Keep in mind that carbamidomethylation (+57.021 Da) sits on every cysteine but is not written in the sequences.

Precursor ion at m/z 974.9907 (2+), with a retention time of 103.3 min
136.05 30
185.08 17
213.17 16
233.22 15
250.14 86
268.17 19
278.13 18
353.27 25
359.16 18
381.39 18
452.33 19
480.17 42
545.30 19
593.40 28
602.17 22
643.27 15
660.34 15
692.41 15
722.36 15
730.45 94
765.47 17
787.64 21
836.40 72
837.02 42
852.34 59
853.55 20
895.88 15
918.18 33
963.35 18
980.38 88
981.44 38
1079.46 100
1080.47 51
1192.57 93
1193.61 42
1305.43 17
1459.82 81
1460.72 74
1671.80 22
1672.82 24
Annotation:
y3: 359.16
y5: 545.30
y6: 602.17
y7: 765.47
y8: 852.34
y9: 980.38
y10: 1079.46
y11: 1192.57
y14: 1459.82
y14²⁺: 730.45
y16: 1671.80
y16²⁺: 836.40
y17²⁺: 918.18
b2: 278.13
y9-NH3: 963.35
a2: 250.14
Imm-Y: 136.05
y9 M+1: 981.44
y10 M+1: 1080.47
y11 M+1: 1193.61
y14 M+1: 1460.72
y16 M+1: 1672.82
Call: NYPDPGLIVQSYGADALR
Certainty: firm, 99%
Calculated monoisotopic mass: 1947.9690 Da
Precursor error: -1.1 ppm
Bond coverage: 11 of 17
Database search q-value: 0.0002
Protein match: Isoleucine--tRNA ligase, cytoplasmic (iars1, A0A8N7UZX0)
Stretches of unproven order: P3-D4, P5-L7, A14-D15, A16-R18

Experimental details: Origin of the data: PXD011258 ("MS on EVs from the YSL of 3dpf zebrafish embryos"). Material from Danio rerio was analysed. Peptides were generated by digestion with trypsin. Spectra were recorded on LTQ Orbitrap using HCD fragmentation. The fragment scans are low resolution (about ±0.5 m/z).